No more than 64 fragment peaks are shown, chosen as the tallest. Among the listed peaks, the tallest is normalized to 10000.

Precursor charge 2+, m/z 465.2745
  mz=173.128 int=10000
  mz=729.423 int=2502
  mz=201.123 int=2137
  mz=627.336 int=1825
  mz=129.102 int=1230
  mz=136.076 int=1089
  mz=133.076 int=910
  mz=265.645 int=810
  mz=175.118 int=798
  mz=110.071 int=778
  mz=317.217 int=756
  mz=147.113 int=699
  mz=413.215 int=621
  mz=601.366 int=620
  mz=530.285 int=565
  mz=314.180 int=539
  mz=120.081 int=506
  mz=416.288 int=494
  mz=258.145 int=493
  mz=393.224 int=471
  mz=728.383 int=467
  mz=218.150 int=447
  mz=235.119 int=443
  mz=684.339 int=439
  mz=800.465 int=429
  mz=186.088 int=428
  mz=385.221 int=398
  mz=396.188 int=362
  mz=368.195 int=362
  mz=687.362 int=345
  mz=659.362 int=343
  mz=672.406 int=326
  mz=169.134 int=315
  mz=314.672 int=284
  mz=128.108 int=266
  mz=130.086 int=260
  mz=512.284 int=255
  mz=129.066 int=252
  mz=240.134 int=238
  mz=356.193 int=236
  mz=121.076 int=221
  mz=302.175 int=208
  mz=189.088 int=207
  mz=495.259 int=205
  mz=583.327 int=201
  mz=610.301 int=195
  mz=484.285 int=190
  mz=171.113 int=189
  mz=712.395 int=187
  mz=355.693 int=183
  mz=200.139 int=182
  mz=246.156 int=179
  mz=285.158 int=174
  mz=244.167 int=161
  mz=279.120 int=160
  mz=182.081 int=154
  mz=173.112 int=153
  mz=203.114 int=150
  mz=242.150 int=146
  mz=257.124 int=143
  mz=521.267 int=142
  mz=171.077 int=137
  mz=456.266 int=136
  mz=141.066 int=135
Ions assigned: y1 +K (147.113) | y2 +A (218.150) | y3 +V (317.217) | y4 +V (416.288) | y6 +GQ (601.366) | y7 +A (672.406) | y8 +G (729.423) | b2 +SL (201.123) | b3 +G (258.145) | b8 (712.395) | y1-H2O (129.102) | y1-NH3 (130.086) | y2-H2O (200.139) | b3-H2O (240.134) | b5-H2O (368.195) | a2 (173.128) | precursor-H2O++ (456.266) | int(GA) (129.066) | int(LG) (171.113) | int(GQ) (186.088) | int(LGA) (242.150) | int(AGQ) (257.124) | int(GQV) (285.158) | int(AGQV) (356.193)
Proposed peptide: SLGAGQVVAK [0.99]
Mass error: +0.3 ppm
Intensity explained: 58%
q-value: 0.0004
Order not shown by the fragments: S1-L2, G5-Q6

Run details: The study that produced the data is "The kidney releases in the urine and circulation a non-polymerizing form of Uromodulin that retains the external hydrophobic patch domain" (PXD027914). The material is from Homo sapiens. Sample conditions: material: urine; method: Orbitrap Exploris 480, FAIMS 3 compensation voltages, 180 min gradient. For digestion, trypsin was used. Note that fragmentation was by HCD.